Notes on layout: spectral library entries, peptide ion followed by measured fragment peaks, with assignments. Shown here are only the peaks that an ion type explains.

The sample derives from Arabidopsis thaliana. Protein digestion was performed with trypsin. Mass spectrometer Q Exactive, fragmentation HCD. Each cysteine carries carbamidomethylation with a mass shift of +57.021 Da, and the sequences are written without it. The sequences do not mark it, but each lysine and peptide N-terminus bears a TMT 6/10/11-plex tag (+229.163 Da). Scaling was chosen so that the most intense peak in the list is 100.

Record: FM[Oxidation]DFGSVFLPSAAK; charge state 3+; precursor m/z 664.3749
120.083: 100 <Imm-F>
157.100: 7 <internal PS-CO>
185.096: 16 <internal PS>
230.174: 43 <intact tag>
351.727: 6 <y_5++>
376.282: 52 <y_1>
447.321: 38 <y_2>
518.357: 8 <y_3>
605.391: 23 <y_4>
702.442: 36 <y_5>
912.428: 9 <b_6-H2O>
930.446: 7 <b_6>
1029.512: 10 <b_7>
Chance of being right: 99%

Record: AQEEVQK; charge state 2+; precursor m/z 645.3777
230.171: 100 <intact tag>
273.213: 8 <a_1>
301.209: 19 <b_1>
376.279: 25 <y_1>
429.267: 7 <b_2>
504.336: 13 <y_2>
558.319: 12 <b_3>
603.405: 13 <y_3>
636.852: 10 <prec-NH3++>
659.367: 7 <a_4>
687.359: 22 <b_4>
732.440: 12 <y_4>
786.432: 16 <b_5>
861.508: 9 <y_5>
914.477: 13 <b_6>
989.560: 14 <y_6>
Chance of being right: 90%

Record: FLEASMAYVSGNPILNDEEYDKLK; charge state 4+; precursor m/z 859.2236
120.083: 13 <Imm-F>
136.078: 100 <Imm-Y>
183.153: 30 <internal PI-CO>
211.148: 14 <internal PI>
230.174: 33 <intact tag>
259.108: 10 <internal SGN>
376.282: 26 <y_1>
423.819: 22 <y_3++>
489.370: 13 <y_2>
619.381: 11 <b_3>
690.418: 19 <b_4>
691.914: 28 <y_7++>
749.437: 14 <y_8++>
759.435: 32 <b_5-H2O>
777.447: 60 <b_5>
806.450: 27 <y_9++>
806.953: 30 <y_9++ M+1>
846.631: 15 <y_3>
862.988: 35 <y_10++>
890.475: 10 <b_6-H2O>
908.493: 31 <b_6>
919.523: 14 <y_11++>
968.059: 46 <y_12++>
979.532: 92 <b_7>
1097.109: 11 <y_15++>
1142.595: 28 <b_8>
Chance of being right: 99%

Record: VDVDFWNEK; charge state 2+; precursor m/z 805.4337
120.080: 9 <Imm-F>
159.091: 8 <Imm-W>
230.169: 100 <intact tag>
301.242: 20 <a_1>
329.235: 18 <b_1>
376.273: 34 <y_1>
444.263: 56 <b_2>
505.313: 12 <y_2>
543.332: 6 <b_3>
619.360: 26 <y_3>
658.359: 52 <b_4>
796.924: 7 <prec-NH3++>
952.503: 25 <y_5>
963.507: 8 <a_6>
991.506: 10 <b_6>
1067.536: 8 <y_6>
1105.549: 8 <b_7>
1166.592: 10 <y_7>
1281.630: 7 <y_8>
Chance of being right: 99%

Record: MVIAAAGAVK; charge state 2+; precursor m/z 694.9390
230.169: 100 <intact tag>
333.214: 9 <a_1>
361.208: 23 <b_1>
376.274: 38 <y_1>
432.283: 6 <a_2>
460.277: 21 <b_2>
573.358: 14 <b_3>
603.403: 11 <y_4>
644.394: 13 <b_4>
674.436: 10 <y_5>
715.431: 12 <b_5>
745.477: 11 <y_6>
786.476: 8 <b_6>
816.512: 12 <y_7>
843.495: 8 <b_7>
914.522: 7 <b_8>
929.596: 9 <y_8>
Chance of being right: 99%